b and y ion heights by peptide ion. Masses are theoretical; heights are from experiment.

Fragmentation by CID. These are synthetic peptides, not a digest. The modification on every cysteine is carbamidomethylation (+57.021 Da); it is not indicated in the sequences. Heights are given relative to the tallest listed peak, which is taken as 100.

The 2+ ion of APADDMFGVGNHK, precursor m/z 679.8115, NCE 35
[240.134,4] [b3] [284.172,17] [y2] [355.161,19] [b4] [398.215,7] [y3] [445.221,4] [y8++]
[455.236,46] [y4] [470.188,28] [b5] [502.735,11] [y9++] [554.305,11] [y5] [560.248,19] [y10++]
[595.767,26] [y11++] [601.229,19] [b6] [606.759,13] [b12++] [611.326,39] [y6] [644.293,100] [y12++]
[748.297,17] [b7] [758.394,31] [y7] [805.319,6] [b8] [889.435,31] [y8] [904.387,26] [b9]
[961.408,7] [b10] [1004.462,30] [y9] [1075.451,9] [b11] [1119.489,19] [y10] [1190.526,28] [y11]
[1212.510,17] [b12]

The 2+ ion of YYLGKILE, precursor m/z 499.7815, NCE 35
[148.060,2] [y1] [261.145,4] [y2] [327.134,50] [b2] [426.255,3] [b7++] [440.218,13] [b3]
[559.345,30] [y5] [625.334,1] [b5] [672.429,100] [y6] [738.419,5] [b6] [835.492,3] [y7]
[851.503,15] [b7]

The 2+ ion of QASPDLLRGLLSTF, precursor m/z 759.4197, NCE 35
[267.134,19] [y2] [287.135,9] [b3] [354.166,24] [y3] [441.246,2] [b8++] [453.774,2] [y8++]
[467.250,20] [y4] [469.756,6] [b9++] [499.215,4] [b5] [510.316,4] [y9++] [526.298,15] [b10++]
[580.334,6] [y5] [582.840,24] [b11++] [612.299,26] [b6] [616.356,31] [y11++] [626.356,39] [b12++]
[637.356,17] [y6] [659.872,72] [y12++] [676.880,100] [b13++] [695.390,9] [y13++] [725.383,15] [b7]
[793.457,39] [y7] [881.484,20] [b8] [906.541,26] [y8] [938.505,4] [b9] [1019.625,22] [y9]
[1051.589,41] [b10] [1134.652,7] [y10] [1164.674,78] [b11] [1231.704,65] [y11] [1251.706,19] [b12]
[1318.737,30] [y12]

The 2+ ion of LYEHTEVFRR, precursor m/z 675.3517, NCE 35
[277.155,5] [b2] [331.220,2] [y2] [404.227,2] [y6++] [406.197,1] [b3] [472.757,100] [y7++]
[478.288,5] [y3] [537.278,20] [y8++] [543.256,9] [b4] [577.357,28] [y4] [588.296,9] [b9++]
[618.810,15] [y9++] [644.304,29] [b5] [706.399,6] [y5] [773.346,19] [b6] [807.447,11] [y6]
[872.415,8] [b7] [944.506,3] [y7] [1019.483,5] [b8] [1073.549,3] [y8] [1175.584,41] [b9]

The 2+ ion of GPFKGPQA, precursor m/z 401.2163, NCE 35
[155.081,5] [b2] [218.114,2] [y2] [302.150,8] [b3] [315.166,3] [y3] [324.179,100] [y6++]
[356.692,67] [b7++] [372.188,13] [y4] [372.706,8] [y7++] [430.245,10] [b4] [487.266,2] [b5]
[500.283,10] [y5] [584.319,7] [b6] [647.351,15] [y6] [712.378,6] [b7]

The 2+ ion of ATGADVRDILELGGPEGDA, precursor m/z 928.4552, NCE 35
[416.178,2] [b5] [488.199,14] [y5] [515.246,1] [b6] [545.220,14] [y6] [602.242,41] [y7]
[671.347,4] [b7] [684.859,2] [b14++] [715.326,40] [y8] [733.386,1] [b15++] [786.374,4] [b8]
[797.907,7] [b16++] [813.902,2] [y16++] [826.418,8] [b17++] [842.413,4] [y17++] [844.368,23] [y9]
[883.931,28] [b18++] [892.937,6] [y18++] [899.458,20] [b9] [957.452,14] [y10] [1012.542,36] [b10]
[1070.536,3] [y11] [1141.585,61] [b11] [1185.563,3] [y12] [1254.669,100] [b12] [1311.690,29] [b13]
[1341.664,5] [y13] [1368.712,15] [b14] [1440.733,5] [y14] [1555.760,1] [y15]